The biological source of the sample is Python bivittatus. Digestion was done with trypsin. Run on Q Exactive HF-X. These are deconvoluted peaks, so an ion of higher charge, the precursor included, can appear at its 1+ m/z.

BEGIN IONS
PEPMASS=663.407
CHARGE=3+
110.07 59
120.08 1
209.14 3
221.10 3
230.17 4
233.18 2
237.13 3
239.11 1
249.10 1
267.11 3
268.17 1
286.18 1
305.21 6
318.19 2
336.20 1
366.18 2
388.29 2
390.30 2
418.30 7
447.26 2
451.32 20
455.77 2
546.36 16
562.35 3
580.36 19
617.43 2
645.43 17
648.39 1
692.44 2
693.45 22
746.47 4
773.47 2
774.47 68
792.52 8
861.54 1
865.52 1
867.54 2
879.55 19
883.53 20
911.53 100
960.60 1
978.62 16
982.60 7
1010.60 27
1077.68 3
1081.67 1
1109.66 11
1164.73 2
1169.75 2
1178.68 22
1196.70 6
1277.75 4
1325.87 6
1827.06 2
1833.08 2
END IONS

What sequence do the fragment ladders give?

Neutral mass 1987.199 Da (precursor m/z 663.407, 3+).

Start at 19.018 (water plus a proton) and follow the y series from the C-terminus:
y1 451.32: +432.30 = K(+304.21)
y2 580.36: +129.04 = E
y3 693.45: +113.09 = L/I
y4 792.52: +99.07 = V
y5 879.55: +87.03 = S
y6 978.62: +99.07 = V
y7 1077.68: +99.06 = V
Step from the final y ion to the whole peptide (MH+): 910.53 = unidentified residues

The b series goes from the N-terminus, and its starting value is a proton (1.007):
b1 418.30: +417.29 = L/I with the terminal +304.21
b2 546.36: +128.06 = Q
b3 645.43: +99.07 = V
b4 774.47: +129.04 = E
b5 911.53: +137.06 = H
b6 1010.60: +99.07 = V
b7 1109.66: +99.06 = V
b8 1196.70: +87.04 = S

Answer: the peptide is (tmtpro)-LQVEHVVSVLEK(tmtpro), with calculated mass 1987.196 Da. The steps do not tell L from I, so the letters chosen there are not shown by the ladders.

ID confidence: firm
Peak identities:
ion	m/z
imm(H)	110.07
HV-28 internal	209.14
HV internal	237.13
EH-28 internal	239.11
EH-18 internal	249.10
EH internal	267.11
VVS-18 internal	268.17
VVS internal	286.18
tag ion	305.21
HVV internal	336.20
VEH internal	366.18
a1	390.30
b1	418.30
b5-18^2	447.26
y1	451.32
b2	546.36
y2-18	562.35
y2	580.36
a3	617.43
b3	645.43
b9^2	648.39
y3	693.45
a4	746.47
b4	774.47
y4	792.52
y5-18	861.54
y5	879.55
a5	883.53
b5	911.53
y6-18	960.60
y6	978.62
a6	982.60
b6	1010.60
y7	1077.68
a7	1081.67
b7	1109.66
b8-18	1178.68
b8	1196.70
b9-18	1277.75